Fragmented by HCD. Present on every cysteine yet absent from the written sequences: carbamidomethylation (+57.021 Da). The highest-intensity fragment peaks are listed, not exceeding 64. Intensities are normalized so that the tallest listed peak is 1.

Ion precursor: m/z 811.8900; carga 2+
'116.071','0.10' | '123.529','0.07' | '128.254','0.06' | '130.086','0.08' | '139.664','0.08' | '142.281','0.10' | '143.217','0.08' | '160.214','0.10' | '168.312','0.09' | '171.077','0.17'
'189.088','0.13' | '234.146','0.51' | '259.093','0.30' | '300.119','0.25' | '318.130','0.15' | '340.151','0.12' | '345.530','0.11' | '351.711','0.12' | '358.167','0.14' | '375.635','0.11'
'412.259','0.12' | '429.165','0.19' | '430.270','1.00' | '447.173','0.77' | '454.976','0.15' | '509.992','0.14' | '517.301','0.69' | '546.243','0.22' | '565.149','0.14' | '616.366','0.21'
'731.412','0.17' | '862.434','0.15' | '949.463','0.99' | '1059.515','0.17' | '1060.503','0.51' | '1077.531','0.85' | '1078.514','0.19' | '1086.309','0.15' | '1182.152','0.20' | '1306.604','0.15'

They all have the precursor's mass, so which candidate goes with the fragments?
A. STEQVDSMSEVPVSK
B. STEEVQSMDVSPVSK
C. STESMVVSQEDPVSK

Candidate B: STEEVQSMDVSPVSK.

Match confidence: secure, 99%
Peak assignments: 430.270 [y4] | 949.463 [y9] | 1077.531 [y10] | 447.173 [b4] | 517.301 [y5] | 234.146 [y2] | 1060.503 [y10-NH3] | 259.093 [internal EE] | 300.119 [b3-H2O] | 546.243 [b5] | 616.366 [y6] | 429.165 [b4-H2O] | 1059.515 [y10-H2O] | 171.077 [b2-H2O] | 318.130 [b3] | 862.434 [y8] | 189.088 [b2] | 412.259 [y4-H2O] | 130.086 [y1-NH3]